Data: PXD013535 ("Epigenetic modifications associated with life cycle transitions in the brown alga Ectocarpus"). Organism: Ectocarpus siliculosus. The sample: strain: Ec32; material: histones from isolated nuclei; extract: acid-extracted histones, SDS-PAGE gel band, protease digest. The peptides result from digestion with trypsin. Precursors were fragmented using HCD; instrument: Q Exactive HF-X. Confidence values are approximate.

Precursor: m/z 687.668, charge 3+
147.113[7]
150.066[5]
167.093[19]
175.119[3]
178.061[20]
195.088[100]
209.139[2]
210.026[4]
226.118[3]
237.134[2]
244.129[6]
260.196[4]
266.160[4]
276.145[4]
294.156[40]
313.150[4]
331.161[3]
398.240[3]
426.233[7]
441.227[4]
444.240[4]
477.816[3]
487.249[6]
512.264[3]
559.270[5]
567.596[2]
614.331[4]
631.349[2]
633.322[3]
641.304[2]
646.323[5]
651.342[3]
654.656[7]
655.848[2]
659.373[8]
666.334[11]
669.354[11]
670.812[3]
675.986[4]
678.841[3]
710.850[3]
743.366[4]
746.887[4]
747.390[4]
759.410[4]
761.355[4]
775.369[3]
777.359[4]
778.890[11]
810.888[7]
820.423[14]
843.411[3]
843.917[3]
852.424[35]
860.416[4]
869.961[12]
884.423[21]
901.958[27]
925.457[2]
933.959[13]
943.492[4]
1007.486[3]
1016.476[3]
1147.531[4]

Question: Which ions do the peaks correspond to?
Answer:
- 147.113: y1
- 260.196: y2
- 1007.486: y9
- 646.323: y11 2+
- 710.850: y12 2+
- 775.369: y13 2+
- 810.888: y14 2+
- 884.423: y15 2+
- 933.959: y16 2+
- 195.088: b2
- 294.156: b3
- 441.227: b4
- 512.264: b5
- 641.304: b6
- 777.359: b14 2+
- 943.492: y9-CH4SO
- 614.331: y11-CH4SO 2+
- 778.890: y14-CH4SO 2+
- 852.424: y15-CH4SO 2+
- 901.958: y16-CH4SO 2+
- 276.145: b3-H2O
- 167.093: a2
- 266.160: a3
- 666.334: prec-CH4SO 3+
- 209.139: internal-HV-CO
- 237.134: internal-HV

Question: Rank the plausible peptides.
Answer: GHVFAEEQRPGTPM[Oxidation]M[Oxidation]TLK
ID confidence: 0.99
Runners-up: nothing close

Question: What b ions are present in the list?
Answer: b2, b3, b4, b5, b6 and b14.